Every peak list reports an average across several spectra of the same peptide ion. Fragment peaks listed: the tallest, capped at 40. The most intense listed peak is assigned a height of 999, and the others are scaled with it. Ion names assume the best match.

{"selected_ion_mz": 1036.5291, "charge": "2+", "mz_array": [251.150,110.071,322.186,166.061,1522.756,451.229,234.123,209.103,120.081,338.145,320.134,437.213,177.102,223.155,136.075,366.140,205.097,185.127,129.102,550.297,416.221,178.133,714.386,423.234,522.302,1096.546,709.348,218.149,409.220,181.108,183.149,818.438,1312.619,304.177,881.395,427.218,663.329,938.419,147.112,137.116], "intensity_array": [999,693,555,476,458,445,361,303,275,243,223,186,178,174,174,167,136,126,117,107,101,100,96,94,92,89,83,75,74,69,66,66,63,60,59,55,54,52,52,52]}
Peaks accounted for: 185.127 is y1, 818.438 is y7, 1096.546 is y9, 1312.619 is y11, 1522.756 is y13, 251.150 is b2, 322.186 is b3, 451.229 is b4, 550.297 is b5, 304.177 is b3-H2O, 223.155 is a2, 423.234 is a4, 522.302 is a5, 177.102 is int(FG-CO), 181.108 is int(HA-CO), 205.097 is int(FG), 209.103 is int(HA), 320.134 is int(HAE-H2O), 338.145 is int(HAE), 427.218 is int(PLSE), 437.213 is int(HAEV), 110.071 is H immonium, 120.081 is F immonium, 136.075 is Y immonium
Candidate: IHAEVPLSEMFGYATQLR(+10.01)
Confidence: good
Chemical formula: C87[13C]6H144N20[15N]4O27S
Monoisotopic mass: 2071.0436 Da
Source protein: Elongation factor G (fusA, P0A6M8)
Position in protein: 654-671
Organism: Escherichia coli
Order not fixed by the main ion series: I1-H2, P6-L7, S8-E9, M10-F11, G12-L17

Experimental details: The sample comes from Escherichia coli. Fragmented using HCD.